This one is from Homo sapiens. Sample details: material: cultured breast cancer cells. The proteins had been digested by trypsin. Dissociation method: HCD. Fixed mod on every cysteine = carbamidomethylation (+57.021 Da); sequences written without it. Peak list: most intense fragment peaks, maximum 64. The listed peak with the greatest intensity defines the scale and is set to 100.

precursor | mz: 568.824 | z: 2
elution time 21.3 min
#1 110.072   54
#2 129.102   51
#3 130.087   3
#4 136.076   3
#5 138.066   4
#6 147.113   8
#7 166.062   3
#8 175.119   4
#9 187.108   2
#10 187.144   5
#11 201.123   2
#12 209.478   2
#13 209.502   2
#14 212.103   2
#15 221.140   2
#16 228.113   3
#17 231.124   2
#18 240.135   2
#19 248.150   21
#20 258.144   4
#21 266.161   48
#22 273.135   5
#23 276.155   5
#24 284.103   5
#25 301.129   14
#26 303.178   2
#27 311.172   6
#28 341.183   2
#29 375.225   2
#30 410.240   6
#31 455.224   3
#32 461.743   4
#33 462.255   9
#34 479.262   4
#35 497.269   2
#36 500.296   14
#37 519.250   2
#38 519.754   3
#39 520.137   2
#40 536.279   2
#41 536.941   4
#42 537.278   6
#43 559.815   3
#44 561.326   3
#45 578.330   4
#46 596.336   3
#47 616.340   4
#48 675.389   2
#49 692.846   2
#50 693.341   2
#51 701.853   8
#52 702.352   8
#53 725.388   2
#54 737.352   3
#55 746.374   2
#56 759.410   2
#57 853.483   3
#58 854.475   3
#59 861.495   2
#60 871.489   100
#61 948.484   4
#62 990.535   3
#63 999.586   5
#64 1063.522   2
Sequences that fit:
1) HKPNVVSVEK - 0.99
Matched intensity: 72%
Backbone bonds with an ion: 7 of 9
Species: Homo sapiens
Order not fixed by the main ion series: P3-V5
Identified fragments:
  147.113 y1
  276.155 y2
  375.225 y3
  462.255 y4
  561.326 y5
  871.489 y8
  999.586 y9
  500.296 y9++
  266.161 b2
  675.389 b6
  861.495 b8
  990.535 b9
  129.102 y1-H2O
  130.087 y1-NH3
  258.144 y2-H2O
  853.483 y8-H2O
  248.150 b2-H2O
  559.815 parent-H2O++
  187.108 int(VS)
  212.103 int(PN)
  311.172 int(PNV)
  410.240 int(PNVV)
  497.269 int(PNVVS)
  596.336 int(PNVVSV)
  110.072 imm. H